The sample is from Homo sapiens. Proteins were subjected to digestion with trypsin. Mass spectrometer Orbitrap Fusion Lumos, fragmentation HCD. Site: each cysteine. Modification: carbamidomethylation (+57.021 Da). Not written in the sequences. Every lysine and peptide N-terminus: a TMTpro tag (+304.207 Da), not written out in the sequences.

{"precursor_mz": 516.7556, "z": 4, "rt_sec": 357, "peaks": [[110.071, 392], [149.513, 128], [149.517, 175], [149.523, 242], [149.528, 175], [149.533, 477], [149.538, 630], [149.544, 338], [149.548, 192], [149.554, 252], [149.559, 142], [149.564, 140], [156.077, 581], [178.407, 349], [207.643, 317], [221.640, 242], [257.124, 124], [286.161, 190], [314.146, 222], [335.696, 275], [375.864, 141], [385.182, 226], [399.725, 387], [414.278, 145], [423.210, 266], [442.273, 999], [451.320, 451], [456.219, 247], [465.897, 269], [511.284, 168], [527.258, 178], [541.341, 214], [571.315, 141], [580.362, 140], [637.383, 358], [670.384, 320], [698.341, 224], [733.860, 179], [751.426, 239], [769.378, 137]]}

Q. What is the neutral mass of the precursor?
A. 2062.993 Da. Working: subtract the proton mass 1.00728 from the m/z, then multiply by 4.

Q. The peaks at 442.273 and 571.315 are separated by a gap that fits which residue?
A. The gap equals 129.042 and corresponds to glutamate (E), which has a residue mass of 129.043.

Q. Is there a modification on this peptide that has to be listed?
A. Yes, the following: oxidation on M5.

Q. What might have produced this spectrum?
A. {"HELNM[+15.9949]AHNAGAAAAAGTH": "95%"}

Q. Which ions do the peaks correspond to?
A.
| m/z | ion |
|---|---|
| 110.07 | Imm-H |
| 156.08 | y1 |
| 221.64 | b1^2+ |
| 257.12 | y2 |
| 286.16 | b2^2+ |
| 314.15 | y3 |
| 385.18 | y4 |
| 399.73 | b4^2+ |
| 414.28 | a1 |
| 423.21 | b8^3+ |
| 442.27 | b1 |
| 456.22 | y5 |
| 465.90 | b10^3+ |
| 527.26 | y6 |
| 571.32 | b2 |
| 698.34 | b10^2+ |
| 733.86 | b11^2+ |
| 769.38 | b12^2+ |

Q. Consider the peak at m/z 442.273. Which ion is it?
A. The signal at m/z 442.273 is annotated b1: the first residue (H), charge 1+.

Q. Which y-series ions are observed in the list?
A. y1, y2, y3, y4, y5 and y6.

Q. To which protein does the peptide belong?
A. AT-rich interactive domain-containing protein 1B (ARID1B, Q8NFD5), residues 80 to 97.